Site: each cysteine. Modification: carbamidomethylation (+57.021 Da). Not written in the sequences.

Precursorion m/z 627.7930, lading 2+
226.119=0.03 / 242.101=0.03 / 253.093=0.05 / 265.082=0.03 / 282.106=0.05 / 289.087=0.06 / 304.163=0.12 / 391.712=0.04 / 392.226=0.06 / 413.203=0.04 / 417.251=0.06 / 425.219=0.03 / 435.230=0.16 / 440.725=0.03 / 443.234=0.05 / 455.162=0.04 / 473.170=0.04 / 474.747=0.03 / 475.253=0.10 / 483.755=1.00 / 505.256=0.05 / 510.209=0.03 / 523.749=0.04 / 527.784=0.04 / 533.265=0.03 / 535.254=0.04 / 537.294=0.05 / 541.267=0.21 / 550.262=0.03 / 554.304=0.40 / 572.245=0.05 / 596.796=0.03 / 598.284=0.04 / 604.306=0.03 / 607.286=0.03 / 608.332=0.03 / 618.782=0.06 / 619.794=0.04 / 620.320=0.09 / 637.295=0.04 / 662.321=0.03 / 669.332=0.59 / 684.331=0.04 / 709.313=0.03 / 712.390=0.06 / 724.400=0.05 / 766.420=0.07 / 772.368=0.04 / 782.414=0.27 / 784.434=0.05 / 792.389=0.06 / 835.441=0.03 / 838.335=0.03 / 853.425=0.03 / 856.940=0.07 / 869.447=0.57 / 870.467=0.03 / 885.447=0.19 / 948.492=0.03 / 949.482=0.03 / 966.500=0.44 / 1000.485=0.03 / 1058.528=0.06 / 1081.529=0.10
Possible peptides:
  [Acetyl]-MDPSIDHIER (99%)
Molecular formula: C52H83N15O19S
Calculated mass: 1253.5710 Da
Precursor mass error: +0.3 ppm
Bond coverage: 8 of 9
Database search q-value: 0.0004
Stretches of unproven order: E9-R10
Ion assignments:
- 253.09: DH internal
- 289.09: b2+
- 304.16: y2+
- 391.71: y6++
- 413.20: DPSI internal
- 417.25: y3+
- 435.23: y7++
- 455.16: b4-H2O+
- 473.17: b4+
- 474.75: y8-H2O++
- 483.76: y8++
- 541.27: y9++
- 550.26: PSIDH internal
- 554.30: y4+
- 618.78: precursor-H2O++
- 669.33: y5+
- 782.41: y6+
- 838.34: b7+
- 869.45: y7+
- 948.49: y8-H2O+
- 949.48: y8-NH3+
- 966.50: y8+
- 1081.53: y9+

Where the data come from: Biological source: Adineta vaga. The sample: material: whole animal soluble protein extract. Proteins were digested with trypsin. Tandem mass spectra were obtained on timsTOF Pro.